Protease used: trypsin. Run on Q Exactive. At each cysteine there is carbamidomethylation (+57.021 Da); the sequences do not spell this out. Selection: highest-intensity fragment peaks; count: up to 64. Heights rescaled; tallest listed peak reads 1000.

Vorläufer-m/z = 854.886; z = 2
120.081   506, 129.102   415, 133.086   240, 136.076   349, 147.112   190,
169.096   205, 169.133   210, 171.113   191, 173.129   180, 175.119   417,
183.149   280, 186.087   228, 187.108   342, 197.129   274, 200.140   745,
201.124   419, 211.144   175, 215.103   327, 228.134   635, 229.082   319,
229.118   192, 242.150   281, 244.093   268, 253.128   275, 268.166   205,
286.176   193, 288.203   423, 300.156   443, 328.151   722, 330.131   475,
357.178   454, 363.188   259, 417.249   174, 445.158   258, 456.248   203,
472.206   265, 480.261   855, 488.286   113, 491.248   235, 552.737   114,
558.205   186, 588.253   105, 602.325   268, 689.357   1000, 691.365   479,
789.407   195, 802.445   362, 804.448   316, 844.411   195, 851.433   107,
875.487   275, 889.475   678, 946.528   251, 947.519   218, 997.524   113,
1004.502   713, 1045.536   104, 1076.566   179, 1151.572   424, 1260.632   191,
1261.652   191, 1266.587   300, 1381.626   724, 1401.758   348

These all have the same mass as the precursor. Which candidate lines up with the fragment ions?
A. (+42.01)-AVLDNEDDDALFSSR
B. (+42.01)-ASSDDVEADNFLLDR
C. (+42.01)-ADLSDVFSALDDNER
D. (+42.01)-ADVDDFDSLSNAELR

Answer D: (+42.01)-ADVDDFDSLSNAELR.

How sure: high
Annotation:
689.357  y6
1381.626  y12
328.151  b3
1004.502  y9
889.475  y8
120.081  Imm-F
330.131  internal DVD
300.156  a3
1151.572  y10
288.203  y2
175.119  y1
802.445  y7
229.082  b2
1266.587  y11
602.325  y5
445.158  internal DVDD
558.205  b5
417.249  y3
488.286  y4